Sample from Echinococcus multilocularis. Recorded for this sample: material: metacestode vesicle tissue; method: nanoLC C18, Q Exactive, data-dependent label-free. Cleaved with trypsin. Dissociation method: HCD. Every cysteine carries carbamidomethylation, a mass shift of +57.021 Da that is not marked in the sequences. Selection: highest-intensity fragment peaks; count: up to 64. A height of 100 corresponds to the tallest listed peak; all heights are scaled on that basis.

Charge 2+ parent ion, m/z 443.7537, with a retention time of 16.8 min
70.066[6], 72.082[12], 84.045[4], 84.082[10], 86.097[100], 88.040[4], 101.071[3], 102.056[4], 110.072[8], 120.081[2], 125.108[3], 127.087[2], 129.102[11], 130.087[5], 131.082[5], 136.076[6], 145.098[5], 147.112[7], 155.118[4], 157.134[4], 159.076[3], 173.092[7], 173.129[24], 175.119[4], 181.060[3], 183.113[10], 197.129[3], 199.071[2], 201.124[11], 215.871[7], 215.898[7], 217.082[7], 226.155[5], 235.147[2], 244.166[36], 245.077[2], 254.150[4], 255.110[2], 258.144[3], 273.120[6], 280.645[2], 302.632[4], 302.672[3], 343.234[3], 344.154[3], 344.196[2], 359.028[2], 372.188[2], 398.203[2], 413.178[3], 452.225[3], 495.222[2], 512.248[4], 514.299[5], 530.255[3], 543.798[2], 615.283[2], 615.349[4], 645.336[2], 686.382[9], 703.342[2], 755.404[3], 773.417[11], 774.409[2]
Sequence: LSATGNVPK
Conf.: confident
Modifications: none; Chemical formula: C38H67N11O13; Calculated mass: 885.4920 Da; Cleavages seen: 7 of 8; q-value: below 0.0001; Species: Echinococcus multilocularis; Observed mass: 885.493 Da; Residues whose order the peaks leave open: G5-N6
Peak annotations:
immonium P	70.066
immonium V	72.082
immonium K-17	84.082
immonium L/I	86.097
y1-18	129.102
y1-17	130.087
internal SA-28	131.082
internal AT-28	145.098
y1	147.112
internal SA	159.076
internal AT	173.092
a2	173.129
b2-18	183.113
internal VP	197.129
b2	201.124
y2-18	226.155
y2	244.166
b3-18	254.150
internal TGN-18	255.110
internal TGN	273.120
y3	343.234
internal ATGN	344.154
internal TGNV	372.188
y5	514.299
y6	615.349
y7	686.382
y8-18	755.404
y8	773.417